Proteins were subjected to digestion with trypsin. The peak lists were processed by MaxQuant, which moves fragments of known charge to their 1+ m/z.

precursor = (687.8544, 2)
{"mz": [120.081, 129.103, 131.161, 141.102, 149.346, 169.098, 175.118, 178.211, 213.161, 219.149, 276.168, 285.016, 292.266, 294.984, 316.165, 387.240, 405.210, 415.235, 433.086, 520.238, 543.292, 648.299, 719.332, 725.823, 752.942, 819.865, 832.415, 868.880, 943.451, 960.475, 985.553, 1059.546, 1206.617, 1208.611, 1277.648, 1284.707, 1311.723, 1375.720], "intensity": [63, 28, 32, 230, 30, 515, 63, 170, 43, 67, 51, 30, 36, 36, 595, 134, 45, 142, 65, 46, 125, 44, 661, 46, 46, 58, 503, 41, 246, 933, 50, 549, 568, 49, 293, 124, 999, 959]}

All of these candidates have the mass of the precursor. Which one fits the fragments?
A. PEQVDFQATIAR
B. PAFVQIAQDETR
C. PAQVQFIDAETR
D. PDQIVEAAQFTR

The peptide is PAFVQIAQDETR (B). Matches (b and y ions) = 2 for A, 15 for B, 6 for C and 3 for D.

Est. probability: 0.99
Assigned peaks: 175.118 [y1], 276.168 [y2], 405.210 [y3], 520.238 [y4], 648.299 [y5], 719.332 [y6], 832.415 [y7], 960.475 [y8], 1059.546 [y9], 1206.617 [y10], 1277.648 [y11], 169.098 [b2], 316.165 [b3], 415.235 [b4], 543.292 [b5], 943.451 [y8-17], 141.102 [a2], 387.240 [a4], 120.081 [imm. F]